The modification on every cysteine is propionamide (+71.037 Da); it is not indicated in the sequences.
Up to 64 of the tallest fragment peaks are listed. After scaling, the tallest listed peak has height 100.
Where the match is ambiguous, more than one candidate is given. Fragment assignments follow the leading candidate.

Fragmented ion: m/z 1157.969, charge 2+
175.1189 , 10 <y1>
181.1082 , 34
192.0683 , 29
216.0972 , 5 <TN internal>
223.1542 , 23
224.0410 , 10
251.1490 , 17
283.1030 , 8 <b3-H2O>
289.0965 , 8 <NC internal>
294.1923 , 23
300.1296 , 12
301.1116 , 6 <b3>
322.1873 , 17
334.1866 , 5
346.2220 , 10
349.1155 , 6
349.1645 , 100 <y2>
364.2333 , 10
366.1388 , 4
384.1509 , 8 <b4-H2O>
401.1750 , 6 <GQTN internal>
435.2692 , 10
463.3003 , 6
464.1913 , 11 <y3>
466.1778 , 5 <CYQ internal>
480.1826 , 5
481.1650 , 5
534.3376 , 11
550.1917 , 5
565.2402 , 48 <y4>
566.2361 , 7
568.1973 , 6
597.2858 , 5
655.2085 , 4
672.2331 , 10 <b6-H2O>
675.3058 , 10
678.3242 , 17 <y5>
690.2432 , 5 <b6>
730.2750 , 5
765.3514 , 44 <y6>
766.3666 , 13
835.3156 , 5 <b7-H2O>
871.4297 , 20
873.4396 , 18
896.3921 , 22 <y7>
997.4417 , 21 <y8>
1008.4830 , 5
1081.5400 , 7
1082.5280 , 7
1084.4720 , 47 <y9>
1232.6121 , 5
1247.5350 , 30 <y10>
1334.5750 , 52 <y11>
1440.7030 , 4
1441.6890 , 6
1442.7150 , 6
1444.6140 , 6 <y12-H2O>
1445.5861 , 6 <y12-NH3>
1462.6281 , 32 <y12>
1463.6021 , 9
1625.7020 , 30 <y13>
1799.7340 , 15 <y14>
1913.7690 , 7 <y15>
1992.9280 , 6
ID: N(deam)GQTNCYQSYSTMSITDCR
Probability: 55%
Also possible: NGQTN(deam)CYQSYSTMSITDCR (35%); NGQTNCYQSYSTMSITDCR at M+1 (5%)
Species: Bos taurus

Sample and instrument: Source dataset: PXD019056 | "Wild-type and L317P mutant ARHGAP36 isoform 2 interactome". Species: Mus musculus. Conditions of this sample: strain: NIH-3T3; material: fibroblast cells; treatment: retroviral transduction of ARHGAP36-LAP; time: 24 hours after transduction; medium: DMEM with 10% calf serum; extract: LAP tandem affinity purification (anti-GFP and S-protein beads), on-bead digest. Peptides were generated by digestion with trypsin.